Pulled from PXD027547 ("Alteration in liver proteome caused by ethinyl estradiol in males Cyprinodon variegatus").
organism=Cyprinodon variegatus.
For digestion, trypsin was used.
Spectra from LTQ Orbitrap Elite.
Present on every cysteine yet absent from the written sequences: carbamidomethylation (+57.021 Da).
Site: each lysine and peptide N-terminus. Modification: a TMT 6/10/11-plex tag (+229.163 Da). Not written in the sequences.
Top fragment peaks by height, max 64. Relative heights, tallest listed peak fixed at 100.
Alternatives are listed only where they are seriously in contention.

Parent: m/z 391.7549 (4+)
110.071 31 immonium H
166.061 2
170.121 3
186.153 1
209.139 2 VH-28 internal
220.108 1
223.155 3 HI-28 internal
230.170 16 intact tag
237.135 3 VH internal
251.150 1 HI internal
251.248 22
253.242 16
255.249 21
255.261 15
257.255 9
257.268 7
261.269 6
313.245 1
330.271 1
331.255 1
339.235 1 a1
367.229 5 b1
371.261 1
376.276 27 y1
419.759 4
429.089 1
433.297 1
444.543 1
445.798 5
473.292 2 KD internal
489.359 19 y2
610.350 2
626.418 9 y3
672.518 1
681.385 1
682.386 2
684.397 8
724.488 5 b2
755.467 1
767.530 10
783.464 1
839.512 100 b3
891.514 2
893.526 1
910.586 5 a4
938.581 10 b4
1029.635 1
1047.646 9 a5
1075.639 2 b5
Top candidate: HKDVHIK
Chance of being right: 99%
Alternative assignments: none
Mods: only the fixed ones; Formula: C63[13C]12H125N16[15N]3O16; Calculated monoisotopic mass: 1562.9865 Da; Error: +2.5 ppm; Intensity explained: 62%; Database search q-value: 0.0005; Source protein: 3-hydroxyanthranilate 3,4-dioxygenase (HAAO, A0A3Q2D658); Neutral mass: 1562.990 Da